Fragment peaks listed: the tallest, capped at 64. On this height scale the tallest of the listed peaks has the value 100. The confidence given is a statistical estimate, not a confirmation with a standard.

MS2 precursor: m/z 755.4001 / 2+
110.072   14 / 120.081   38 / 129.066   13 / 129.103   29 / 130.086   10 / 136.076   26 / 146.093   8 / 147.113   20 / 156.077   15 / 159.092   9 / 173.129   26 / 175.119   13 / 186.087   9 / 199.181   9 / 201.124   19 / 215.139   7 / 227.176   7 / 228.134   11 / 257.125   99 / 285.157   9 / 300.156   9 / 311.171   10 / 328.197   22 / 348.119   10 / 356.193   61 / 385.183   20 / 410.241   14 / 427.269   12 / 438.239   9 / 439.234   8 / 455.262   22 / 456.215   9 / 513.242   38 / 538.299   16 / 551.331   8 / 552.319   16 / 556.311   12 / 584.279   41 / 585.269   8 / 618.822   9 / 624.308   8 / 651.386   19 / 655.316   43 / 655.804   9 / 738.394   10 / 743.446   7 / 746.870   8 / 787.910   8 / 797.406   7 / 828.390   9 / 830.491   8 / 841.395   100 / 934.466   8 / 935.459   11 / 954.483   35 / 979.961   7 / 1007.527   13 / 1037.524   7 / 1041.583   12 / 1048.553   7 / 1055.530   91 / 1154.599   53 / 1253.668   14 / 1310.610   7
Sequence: AGQVVTIWAAGAGATH (very high, 99%)
Modified residues: none
Share of listed intensity explained: 67%
From protein: Prelamin-A/C (LMNA, P02545)
Position in protein: 491-506
Organism: Homo sapiens
Ion assignments: 156.077 (y1), 385.183 (y4), 513.242 (y6), 584.279 (y7), 655.316 (y8), 841.395 (y9), 954.483 (y10), 1055.530 (y11), 1154.599 (y12), 129.066 (b2), 257.125 (b3), 356.193 (b4), 455.262 (b5), 556.311 (b6), 1253.668 (b14), 438.239 (b5-NH3), 538.299 (b6-H2O), 651.386 (b7-H2O), 328.197 (a4), 427.269 (a5), 173.129 (internal VT-CO), 186.087 (internal GQ), 201.124 (internal VT), 215.139 (internal TI), 228.134 (internal QV), 285.157 (internal GQV), 110.072 (H immonium), 159.092 (W immonium)

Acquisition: The sample comes from Homo sapiens. Ion dissociation was performed by HCD.